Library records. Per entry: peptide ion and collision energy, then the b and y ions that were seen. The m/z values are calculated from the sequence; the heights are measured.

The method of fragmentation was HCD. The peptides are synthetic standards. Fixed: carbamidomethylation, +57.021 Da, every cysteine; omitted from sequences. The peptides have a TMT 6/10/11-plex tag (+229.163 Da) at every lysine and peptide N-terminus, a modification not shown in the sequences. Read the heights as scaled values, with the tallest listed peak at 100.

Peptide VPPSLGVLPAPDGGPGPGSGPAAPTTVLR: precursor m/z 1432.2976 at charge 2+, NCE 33
175.119 | 7 = y1; 288.203 | 3 = y2; 329.239 | 73 = b1; 387.271 | 2 = y3;
426.291 | 8 = b2; 488.319 | 2 = y4; 610.376 | 6 = b4; 686.420 | 18 = y6;
689.378 | 1 = y15++; 723.460 | 8 = b5; 757.457 | 6 = y7; 780.482 | 7 = b6;
852.439 | 6 = y19++; 879.550 | 21 = b7; 925.547 | 5 = y9; 936.484 | 10 = y21++;
982.568 | 5 = y10; 992.634 | 36 = b8; 1069.600 | 1 = y11; 1126.621 | 1 = y12;
1160.724 | 10 = b10; 1219.656 | 1 = y27++; 1223.674 | 4 = y13; 1268.182 | 100 = y28++;
1372.804 | 15 = b12; 1377.749 | 5 = y15; 1434.770 | 2 = y16; 1486.847 | 1 = b14;
1491.791 | 34 = y17; 1606.818 | 1 = y18; 1703.871 | 6 = y19; 1871.961 | 11 = y21;
1985.045 | 1 = y22

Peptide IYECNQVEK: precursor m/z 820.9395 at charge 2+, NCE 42
343.254 | 100 = b1; 376.276 | 72 = y1; 505.318 | 39 = y2; 506.318 | 47 = b2;
604.387 | 19 = y3; 635.360 | 27 = b3; 732.445 | 6 = y4; 795.391 | 10 = b4;
846.488 | 5 = y5; 909.434 | 12 = b5; 1006.519 | 4 = y6; 1037.492 | 11 = b6;
1135.562 | 3 = y7; 1136.561 | 5 = b7; 1265.603 | 2 = b8; 1298.625 | 3 = y8

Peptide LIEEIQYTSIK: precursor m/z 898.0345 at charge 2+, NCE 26
343.254 | 76 = b1; 376.276 | 100 = y1; 456.338 | 71 = b2; 489.360 | 29 = y2;
576.392 | 47 = y3; 585.381 | 53 = b3; 677.440 | 59 = y4; 714.424 | 76 = b4;
827.508 | 76 = b5; 840.503 | 65 = y5; 955.566 | 71 = b6; 968.561 | 82 = y6;
1081.646 | 47 = y7; 1118.630 | 41 = b7; 1210.688 | 47 = y8; 1219.677 | 29 = b8;
1306.709 | 18 = b9; 1339.731 | 59 = y9; 1419.793 | 18 = b10; 1452.815 | 53 = y10

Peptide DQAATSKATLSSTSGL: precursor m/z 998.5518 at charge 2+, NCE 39
132.102 | 5 = y1; 189.123 | 8 = y2; 276.155 | 6 = y3; 345.197 | 100 = b1;
473.256 | 55 = b2; 544.293 | 44 = b3; 615.330 | 38 = b4; 616.356 | 37 = b8++;
666.880 | 36 = b9++; 716.378 | 22 = b5; 723.422 | 16 = b10++; 766.938 | 14 = b11++;
803.410 | 11 = b6; 810.454 | 6 = b12++; 860.978 | 3 = b13++; 1160.668 | 6 = b7;
1193.694 | 3 = y10; 1231.705 | 3 = b8

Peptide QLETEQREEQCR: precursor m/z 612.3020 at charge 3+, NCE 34
175.119 | 14 = y1; 335.150 | 4 = y2; 358.229 | 13 = b1; 439.201 | 2 = y6++;
463.208 | 11 = y3; 471.313 | 10 = b2; 503.230 | 100 = y7++; 557.806 | 8 = b7++;
567.751 | 1 = y8++; 592.251 | 6 = y4; 600.355 | 18 = b3; 618.275 | 22 = y9++;
622.328 | 4 = b8++; 686.849 | 10 = b9++; 701.403 | 5 = b4; 721.293 | 6 = y5;
739.339 | 5 = y11++; 750.878 | 7 = b10++; 830.446 | 15 = b5; 830.894 | 6 = b11++

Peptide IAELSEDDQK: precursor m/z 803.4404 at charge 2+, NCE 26
343.254 | 51 = b1; 376.276 | 18 = y1; 414.291 | 24 = b2; 504.334 | 100 = y2;
543.334 | 43 = b3; 619.361 | 39 = y3; 656.418 | 26 = b4; 734.388 | 13 = y4;
743.450 | 9 = b5; 863.431 | 8 = y5; 872.493 | 8 = b6; 950.463 | 23 = y6;
987.520 | 23 = b7; 1063.547 | 16 = y7; 1102.547 | 44 = b8; 1192.589 | 9 = y8;
1230.605 | 4 = b9; 1263.627 | 25 = y9

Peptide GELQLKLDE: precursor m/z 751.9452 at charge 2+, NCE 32
416.234 | 13 = b2; 529.318 | 7 = b3; 564.363 | 27 = b6++; 620.905 | 20 = b7++;
657.377 | 13 = b4; 678.419 | 100 = b8++; 733.429 | 7 = y4; 770.461 | 7 = b5

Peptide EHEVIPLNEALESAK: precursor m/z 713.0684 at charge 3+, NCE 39
224.160 | 2 = y2++; 248.639 | 7 = b2++; 313.161 | 72 = b3++; 359.213 | 16 = b1;
362.695 | 74 = b4++; 376.276 | 72 = y1; 419.237 | 41 = b5++; 447.313 | 55 = y2;
467.763 | 24 = b6++; 496.272 | 25 = b2; 524.305 | 5 = b7++; 534.345 | 95 = y3;
581.327 | 7 = b8++; 625.314 | 61 = b3; 645.848 | 16 = b9++; 663.387 | 63 = y4;
681.367 | 3 = b10++; 724.383 | 88 = b4; 776.472 | 31 = y5; 837.467 | 100 = b5;
847.509 | 15 = y6; 934.520 | 2 = b6; 976.551 | 5 = y7; 1047.604 | 6 = b7;
1090.594 | 6 = y8; 1161.646 | 1 = b8; 1203.678 | 1 = y9; 1300.731 | 2 = y10

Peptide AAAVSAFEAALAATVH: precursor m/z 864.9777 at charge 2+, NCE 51
156.077 | 100 = y1; 255.145 | 8 = y2; 301.207 | 30 = b1; 356.193 | 1 = y3;
372.244 | 50 = b2; 443.282 | 75 = b3; 542.350 | 47 = b4; 629.382 | 58 = b5;
700.419 | 81 = b6; 847.488 | 20 = b7; 976.530 | 13 = b8; 1047.567 | 5 = b9;
1118.604 | 1 = b10